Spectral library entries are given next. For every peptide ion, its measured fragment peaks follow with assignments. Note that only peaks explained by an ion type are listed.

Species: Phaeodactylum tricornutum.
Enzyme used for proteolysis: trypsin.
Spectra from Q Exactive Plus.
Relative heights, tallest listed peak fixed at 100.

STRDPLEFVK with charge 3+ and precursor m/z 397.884
86.10=100 imm(L/I)
120.08=77 imm(F)
129.10=55 y1-H2O
147.11=50 y1
460.21=41 b4
84.08=30 imm(K-NH3)
557.26=29 b5
130.09=28 y1-NH3
522.29=28 y4
230.61=25 b4++
246.18=21 y2
277.12=20 int EF
102.05=16 imm(E)
84.04=15 imm(E-H2O)
504.28=14 y4-H2O
249.12=13 int EF-CO
442.20=13 b4-H2O
393.25=12 y3
279.14=10 b5++
373.18=8 int TRD
345.19=8 b3
221.60=7 b4-H2O++
642.35=6 a6
670.35=6 b6
259.11=6 int EF-H2O
112.09=5 imm(R-NH3)
161.09=4 a2
228.17=4 y2-H2O
272.13=4 int RD
635.37=4 y5
Conf.: almost certain, 99%

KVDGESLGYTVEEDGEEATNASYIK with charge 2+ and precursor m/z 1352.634
1182.56=100 y11
729.38=72 b7
949.46=70 b9
1555.67=69 y14
1755.79=67 y16
510.29=62 y4
1975.88=60 y18
1149.58=56 b11
343.20=49 b3
867.46=49 y8
695.37=47 y6
529.26=46 b5
423.26=42 y3
796.42=41 y7
996.50=40 y9
1522.67=39 b14
1297.58=36 y12
1426.63=35 y13
1654.74=34 y15
581.33=33 y5
260.20=32 y2
701.38=31 a7
711.36=30 b7-H2O
1343.63=29 p-H2O++
786.40=28 b8
1050.51=28 b10
1407.67=26 b13
1279.61=26 b12 isotope
1278.61=25 b12
616.29=23 b6
1708.76=22 b16
2175.99=22 y20
921.46=21 a9
1918.85=21 y17
1131.57=20 b11-H2O
1837.80=18 b17
2088.93=17 y19
1032.50=16 b10-H2O
2362.04=15 y22
598.28=15 b6-H2O
501.27=15 a5
931.45=14 b9-H2O
1537.66=14 y14-H2O
302.10=8 int DGE
588.30=8 a6
322.14=8 int GYT
1908.83=8 b18
1958.83=7 y18-NH3
1737.77=7 y16-H2O
Conf.: almost certain, 99%

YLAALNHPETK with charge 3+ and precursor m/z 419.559
136.08=100 imm(Y)
249.16=32 a2
474.25=20 y4
129.10=18 y1-H2O
248.16=14 y2
110.07=14 imm(H)
115.09=9 int AA-CO
157.13=9 int LA-CO
147.11=8 y1
185.13=7 int LA
130.09=7 y1-NH3
143.08=7 int AA
725.35=7 y6
838.44=4 y7
277.15=4 b2
593.30=4 y5-H2O
455.24=4 y8++
611.31=4 y5
490.76=4 y9++
230.15=4 y2-H2O
252.11=4 int NH
256.16=3 int LAA
365.19=3 int LNH
909.48=3 y8
235.12=3 int HP
328.15=3 int PET
227.10=3 int PE
102.06=3 imm(E)
228.13=2 int LN
708.32=2 y6-NH3
436.23=2 int ALNH
359.19=2 y3-H2O
411.21=2 y7-NH3++
707.34=1 y6-H2O
199.11=1 int PE-CO
462.24=1 int LNHP
980.51=1 y9
482.25=1 y9-NH3++
Conf.: almost certain, 99%